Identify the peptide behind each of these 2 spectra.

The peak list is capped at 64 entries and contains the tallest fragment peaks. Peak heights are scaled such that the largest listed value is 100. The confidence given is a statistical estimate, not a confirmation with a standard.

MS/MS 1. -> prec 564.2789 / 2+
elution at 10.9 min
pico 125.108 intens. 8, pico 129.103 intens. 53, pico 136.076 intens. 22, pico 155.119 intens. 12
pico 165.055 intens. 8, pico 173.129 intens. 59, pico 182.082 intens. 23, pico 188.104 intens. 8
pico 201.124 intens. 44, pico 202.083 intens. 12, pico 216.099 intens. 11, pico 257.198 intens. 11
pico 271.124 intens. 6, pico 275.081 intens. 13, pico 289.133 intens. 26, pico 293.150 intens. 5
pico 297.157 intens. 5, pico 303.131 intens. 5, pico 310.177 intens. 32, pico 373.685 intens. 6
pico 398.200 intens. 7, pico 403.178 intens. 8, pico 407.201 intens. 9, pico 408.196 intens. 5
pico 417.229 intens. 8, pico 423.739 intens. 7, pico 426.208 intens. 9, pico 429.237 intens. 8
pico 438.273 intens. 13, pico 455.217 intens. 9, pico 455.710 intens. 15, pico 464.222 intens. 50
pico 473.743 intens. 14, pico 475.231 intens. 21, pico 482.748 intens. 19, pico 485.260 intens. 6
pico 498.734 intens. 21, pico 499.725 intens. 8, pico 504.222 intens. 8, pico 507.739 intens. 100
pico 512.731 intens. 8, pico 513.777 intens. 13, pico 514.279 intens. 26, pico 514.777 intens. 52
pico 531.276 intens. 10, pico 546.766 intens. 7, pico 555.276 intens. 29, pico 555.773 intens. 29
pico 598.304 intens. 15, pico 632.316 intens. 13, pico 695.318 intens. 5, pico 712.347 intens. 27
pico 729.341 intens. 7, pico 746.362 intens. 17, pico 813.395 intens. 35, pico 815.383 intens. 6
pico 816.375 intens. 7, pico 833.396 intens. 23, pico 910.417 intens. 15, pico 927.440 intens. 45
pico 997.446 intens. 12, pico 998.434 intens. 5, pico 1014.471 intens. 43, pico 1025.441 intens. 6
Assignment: LSNTNC[+57.0215]KKY (0.99)
Intensity explained: 69%; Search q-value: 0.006; Order taken from the database: none
Peaks accounted for:
m/z 136.076: imm(Y)
m/z 173.129: a2
m/z 182.082: y1
m/z 188.104: internal-NT-CO
m/z 201.124: b2
m/z 202.083: internal-SN
m/z 216.099: internal-NT
m/z 257.198: internal-KK
m/z 275.081: internal-NC[+57.0215]
m/z 289.133: internal-C[+57.0215]K
m/z 293.150: y2-NH3
m/z 297.157: b3-H2O
m/z 303.131: internal-SNT
m/z 310.177: y2
m/z 398.200: b4-H2O
m/z 403.178: internal-NC[+57.0215]K
m/z 407.201: y6++
m/z 417.229: internal-C[+57.0215]KK
m/z 438.273: y3
m/z 455.217: y7-H2O++
m/z 455.710: y7-NH3++
m/z 464.222: y7++
m/z 473.743: b8++
m/z 498.734: y8-H2O++
m/z 504.222: internal-TNC[+57.0215]K
m/z 507.739: y8++
m/z 531.276: internal-NC[+57.0215]KK
m/z 555.276: precursor-H2O++
m/z 555.773: precursor-NH3++
m/z 598.304: y4
m/z 695.318: y5-NH3
m/z 712.347: y5
m/z 813.395: y6
m/z 910.417: y7-NH3
m/z 927.440: y7
m/z 997.446: y8-NH3
m/z 1014.471: y8

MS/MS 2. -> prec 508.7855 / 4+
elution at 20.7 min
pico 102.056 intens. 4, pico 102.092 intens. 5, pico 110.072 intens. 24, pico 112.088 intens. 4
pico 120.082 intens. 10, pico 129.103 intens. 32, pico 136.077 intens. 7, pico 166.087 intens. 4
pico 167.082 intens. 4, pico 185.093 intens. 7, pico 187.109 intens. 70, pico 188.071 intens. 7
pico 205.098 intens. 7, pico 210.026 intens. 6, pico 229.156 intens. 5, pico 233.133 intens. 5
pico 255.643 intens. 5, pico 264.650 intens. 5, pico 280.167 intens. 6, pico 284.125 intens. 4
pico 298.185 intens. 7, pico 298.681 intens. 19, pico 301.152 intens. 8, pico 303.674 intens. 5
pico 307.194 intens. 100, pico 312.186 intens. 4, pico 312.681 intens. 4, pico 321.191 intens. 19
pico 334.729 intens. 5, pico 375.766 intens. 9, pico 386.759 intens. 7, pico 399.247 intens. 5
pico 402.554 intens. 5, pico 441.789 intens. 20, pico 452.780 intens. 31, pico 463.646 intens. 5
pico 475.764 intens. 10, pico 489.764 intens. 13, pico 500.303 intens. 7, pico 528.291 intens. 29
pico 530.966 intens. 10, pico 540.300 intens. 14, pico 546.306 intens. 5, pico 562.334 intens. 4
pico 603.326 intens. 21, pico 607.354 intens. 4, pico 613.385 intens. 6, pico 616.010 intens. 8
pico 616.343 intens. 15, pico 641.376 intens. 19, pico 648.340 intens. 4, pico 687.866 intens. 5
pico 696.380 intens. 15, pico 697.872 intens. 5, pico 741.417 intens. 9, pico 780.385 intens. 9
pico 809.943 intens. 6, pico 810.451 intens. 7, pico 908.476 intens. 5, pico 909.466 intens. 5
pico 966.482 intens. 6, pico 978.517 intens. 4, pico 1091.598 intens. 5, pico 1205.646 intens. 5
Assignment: RKNEIPSIKGPGFGHINPA (0.98)
Intensity explained: 42%; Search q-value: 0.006; Order taken from the database: R1-N3, P6-K9, P11-G14, P18-A19
Peaks accounted for:
m/z 102.056: imm(E)
m/z 110.072: imm(H)
m/z 112.088: imm(R-NH3)
m/z 120.082: imm(F)
m/z 187.109: y2
m/z 255.643: b4-H2O++
m/z 264.650: b4++
m/z 284.125: y3-NH3
m/z 301.152: y3
m/z 312.186: b5-H2O++
m/z 312.681: b5-NH3++
m/z 321.191: b5++
m/z 399.247: b3
m/z 528.291: b4
m/z 540.300: b15+++
m/z 562.334: b10++
m/z 616.010: b17+++
m/z 616.343: b17+++ isotope
m/z 641.376: b5
m/z 687.866: y14-NH3++
m/z 696.380: y14++
m/z 741.417: b14++
m/z 809.943: b15++
m/z 810.451: b15++ isotope
m/z 909.466: y9
m/z 966.482: y10

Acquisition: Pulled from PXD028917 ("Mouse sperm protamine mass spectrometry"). The sample originates from Mus musculus. Proteins were subjected to digestion with chymotrypsin. Which instrument? Q Exactive.